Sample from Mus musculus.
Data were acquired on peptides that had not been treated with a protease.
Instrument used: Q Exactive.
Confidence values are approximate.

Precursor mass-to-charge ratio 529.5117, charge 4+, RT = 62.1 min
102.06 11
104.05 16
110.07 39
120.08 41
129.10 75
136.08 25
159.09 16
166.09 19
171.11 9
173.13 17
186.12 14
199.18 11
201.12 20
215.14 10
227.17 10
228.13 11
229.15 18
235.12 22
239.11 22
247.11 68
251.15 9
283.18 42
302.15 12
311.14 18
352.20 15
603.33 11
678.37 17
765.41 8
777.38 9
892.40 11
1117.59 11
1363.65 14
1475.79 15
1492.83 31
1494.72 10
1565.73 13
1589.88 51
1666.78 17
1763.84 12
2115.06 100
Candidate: THLPTAMMDHSKSPFMRK
ID confidence: 99%
Competing matches: none found
Bonds covered: 8 of 17
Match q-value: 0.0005
Residues the ladder does not order: T1-H2, A6-M7, M8-D9, H10-K12, P14-K18
Marked peaks:
immonium M: 104.05
immonium H: 110.07
immonium F: 120.08
y1-H2O: 129.10
b2: 239.11
b3: 352.20
b6-H2O: 603.33
y5: 678.37
y6: 765.41
y9: 1117.59
y11: 1363.65
y13: 1565.73
y14: 1666.78
y15: 1763.84